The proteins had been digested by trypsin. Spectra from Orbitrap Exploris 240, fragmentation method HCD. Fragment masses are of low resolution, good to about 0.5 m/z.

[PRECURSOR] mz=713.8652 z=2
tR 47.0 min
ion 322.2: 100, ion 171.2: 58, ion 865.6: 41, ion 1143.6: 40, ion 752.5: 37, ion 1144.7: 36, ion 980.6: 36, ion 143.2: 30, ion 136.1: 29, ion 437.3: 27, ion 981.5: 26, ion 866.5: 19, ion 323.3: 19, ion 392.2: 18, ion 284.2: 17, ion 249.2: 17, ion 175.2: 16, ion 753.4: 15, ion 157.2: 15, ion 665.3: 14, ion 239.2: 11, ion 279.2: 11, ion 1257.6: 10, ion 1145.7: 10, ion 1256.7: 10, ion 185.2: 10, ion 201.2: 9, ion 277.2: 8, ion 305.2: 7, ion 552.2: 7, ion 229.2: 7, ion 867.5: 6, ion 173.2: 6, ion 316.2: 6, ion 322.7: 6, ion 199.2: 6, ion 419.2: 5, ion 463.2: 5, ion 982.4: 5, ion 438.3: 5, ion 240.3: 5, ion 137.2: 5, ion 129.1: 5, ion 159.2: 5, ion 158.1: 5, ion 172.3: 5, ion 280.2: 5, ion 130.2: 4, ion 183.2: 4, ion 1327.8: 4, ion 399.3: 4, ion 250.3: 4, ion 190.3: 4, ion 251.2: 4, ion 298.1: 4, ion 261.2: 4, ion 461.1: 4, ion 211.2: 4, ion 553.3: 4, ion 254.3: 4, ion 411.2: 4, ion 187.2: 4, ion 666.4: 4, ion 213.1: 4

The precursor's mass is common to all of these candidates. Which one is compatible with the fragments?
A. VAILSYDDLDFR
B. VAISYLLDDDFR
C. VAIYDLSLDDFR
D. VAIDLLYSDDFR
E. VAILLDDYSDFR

Answer: C
Series b and y, matched ions: 9 for A, 9 for B, 13 for C, 10 for D and 8 for E.

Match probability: 99%
Identified fragments: 322.2 y2; 171.2 b2; 865.6 y7; 1143.6 y9; 752.5 y6; 1144.7 y9 M+1; 980.6 y8; 143.2 a2; 136.1 immonium Y; 437.3 y3; 981.5 y8 M+1; 866.5 y7 M+1; 284.2 b3; 175.2 y1; 753.4 y6 M+1; 157.2 y1-H2O; 665.3 y5; 1256.7 y10; 305.2 y2-NH3; 552.2 y4; 419.2 y3-H2O; 438.3 y3 M+1; 1327.8 y11; 666.4 y5 M+1